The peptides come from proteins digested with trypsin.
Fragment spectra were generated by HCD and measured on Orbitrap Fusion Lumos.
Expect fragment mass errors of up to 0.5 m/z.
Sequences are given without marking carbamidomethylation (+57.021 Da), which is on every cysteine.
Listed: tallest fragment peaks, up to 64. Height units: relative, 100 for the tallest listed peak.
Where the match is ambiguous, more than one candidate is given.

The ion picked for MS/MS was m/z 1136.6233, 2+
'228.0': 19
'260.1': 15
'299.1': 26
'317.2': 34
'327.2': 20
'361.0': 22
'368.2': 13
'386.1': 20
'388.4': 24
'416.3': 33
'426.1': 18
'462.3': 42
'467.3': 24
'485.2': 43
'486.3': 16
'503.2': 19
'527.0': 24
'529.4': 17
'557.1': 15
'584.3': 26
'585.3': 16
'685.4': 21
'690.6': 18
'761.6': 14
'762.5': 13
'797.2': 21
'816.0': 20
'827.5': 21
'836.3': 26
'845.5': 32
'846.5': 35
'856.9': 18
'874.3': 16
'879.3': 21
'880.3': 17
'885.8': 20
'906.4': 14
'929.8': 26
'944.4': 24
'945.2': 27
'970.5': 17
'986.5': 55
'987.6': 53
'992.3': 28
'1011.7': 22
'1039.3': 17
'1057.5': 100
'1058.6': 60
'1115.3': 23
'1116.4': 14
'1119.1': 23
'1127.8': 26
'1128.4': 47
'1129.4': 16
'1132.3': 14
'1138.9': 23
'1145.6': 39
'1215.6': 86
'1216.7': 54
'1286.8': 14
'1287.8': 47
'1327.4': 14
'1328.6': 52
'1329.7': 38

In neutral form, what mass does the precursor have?
M = (m/z − 1.00728) × 2 = 2271.232 Da.

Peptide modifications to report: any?
No.

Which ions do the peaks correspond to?
1057.5 -> y10 or b11 | 1215.6 -> y12 | 986.5 -> y9 | 1216.7 -> y12+i | 1328.6 -> y13 | 485.2 -> b6-H2O | 462.3 -> y4 | 1329.7 -> y13+i | 317.2 -> b4 | 416.3 -> b5 | 845.5 -> b9 | 584.3 -> b7-H2O | 1127.8 -> prec-H2O^2 | 299.1 -> b4-H2O | 836.3 -> y16^2 | 944.4 -> b10 | 361.0 -> y3 | 827.5 -> b9-H2O | 228.0 -> b3-H2O | 503.2 -> b6 | 690.6 -> y6 | 529.4 -> b11^2 | 486.3 -> b6-H2O+i | 260.1 -> y2 | 761.6 -> y7 | 1286.8 -> b14

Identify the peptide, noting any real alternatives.
ASSAVSVKDVLASAPQAEVTTLK [near certain]

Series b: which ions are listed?
b4, b5, b6, b9, b10, b11 and b14.

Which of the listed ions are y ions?
y2, y3, y4, y6, y7, y9, y12, y13 and y16.